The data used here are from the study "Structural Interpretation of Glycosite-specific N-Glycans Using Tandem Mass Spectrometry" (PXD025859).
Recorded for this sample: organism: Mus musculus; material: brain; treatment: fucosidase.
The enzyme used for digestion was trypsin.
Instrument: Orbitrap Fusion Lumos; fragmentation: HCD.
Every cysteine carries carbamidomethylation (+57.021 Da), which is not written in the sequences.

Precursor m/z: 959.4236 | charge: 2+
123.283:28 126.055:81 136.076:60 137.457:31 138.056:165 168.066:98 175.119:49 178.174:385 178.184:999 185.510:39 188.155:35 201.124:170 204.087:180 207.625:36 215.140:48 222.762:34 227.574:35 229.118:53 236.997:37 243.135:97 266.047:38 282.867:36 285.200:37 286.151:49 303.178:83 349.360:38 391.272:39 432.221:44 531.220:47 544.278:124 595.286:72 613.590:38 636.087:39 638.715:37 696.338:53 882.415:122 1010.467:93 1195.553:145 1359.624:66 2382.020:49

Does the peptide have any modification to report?
No.

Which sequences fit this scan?
DLEDSYGQQWTYEQR [very high]

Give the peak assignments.
175.12 is y1; 303.18 is y2; 432.22 is y3; 595.29 is y4; 696.34 is y5; 882.42 is y6; 1010.47 is y7; 1195.55 is y9; 229.12 is b2; 286.15 is y2-NH3; 201.12 is a2; 136.08 is immonium Y

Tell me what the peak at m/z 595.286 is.
m/z: 595.286 | Ion: y4 | Description: the last 4 residues (YEQR), charge 1+

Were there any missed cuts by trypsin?
Missed cleavages: none.

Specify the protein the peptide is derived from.
Sodium/potassium-transporting ATPase subunit alpha-3 (ATP1A3, P24798, Gallus gallus), residues 884 to 898 (shared; other genes: 6).